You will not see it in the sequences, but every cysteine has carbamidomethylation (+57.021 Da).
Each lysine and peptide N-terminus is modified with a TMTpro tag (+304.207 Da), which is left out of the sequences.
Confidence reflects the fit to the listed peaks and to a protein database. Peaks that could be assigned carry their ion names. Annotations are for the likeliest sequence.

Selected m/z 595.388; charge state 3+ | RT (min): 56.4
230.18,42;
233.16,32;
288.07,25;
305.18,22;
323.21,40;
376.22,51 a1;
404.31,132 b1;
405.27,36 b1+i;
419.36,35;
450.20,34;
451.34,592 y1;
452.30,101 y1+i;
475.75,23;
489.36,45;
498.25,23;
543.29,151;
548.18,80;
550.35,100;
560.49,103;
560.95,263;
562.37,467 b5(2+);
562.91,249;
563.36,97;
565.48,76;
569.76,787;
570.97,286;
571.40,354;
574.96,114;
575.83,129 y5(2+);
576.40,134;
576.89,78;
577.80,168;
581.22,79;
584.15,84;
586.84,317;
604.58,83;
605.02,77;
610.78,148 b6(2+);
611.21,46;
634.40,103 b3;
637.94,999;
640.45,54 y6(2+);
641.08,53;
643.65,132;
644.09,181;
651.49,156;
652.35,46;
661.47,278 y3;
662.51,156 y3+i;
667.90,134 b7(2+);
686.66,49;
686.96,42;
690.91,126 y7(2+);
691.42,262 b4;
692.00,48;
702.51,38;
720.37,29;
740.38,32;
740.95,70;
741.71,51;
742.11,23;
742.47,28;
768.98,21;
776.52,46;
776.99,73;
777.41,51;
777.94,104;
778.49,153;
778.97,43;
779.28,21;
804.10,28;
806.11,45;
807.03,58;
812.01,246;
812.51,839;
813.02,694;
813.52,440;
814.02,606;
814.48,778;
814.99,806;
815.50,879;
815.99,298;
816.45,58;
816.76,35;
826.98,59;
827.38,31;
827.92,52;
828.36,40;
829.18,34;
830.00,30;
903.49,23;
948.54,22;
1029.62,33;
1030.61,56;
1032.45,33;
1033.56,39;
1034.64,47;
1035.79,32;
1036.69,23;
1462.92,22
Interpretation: VTEGKPLK
Est. probability: 0.90
Explained intensity: 18%
Cleavages seen: 7 of 7
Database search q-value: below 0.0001
Order not shown by the fragments: none

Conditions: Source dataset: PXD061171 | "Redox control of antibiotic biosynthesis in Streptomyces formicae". Sampled organism(s): Streptomyces formicae. Enzyme used for proteolysis: trypsin. The instrument in this experiment was Orbitrap Eclipse; ions were fragmented by CID. Expect fragment mass errors of up to 0.5 m/z.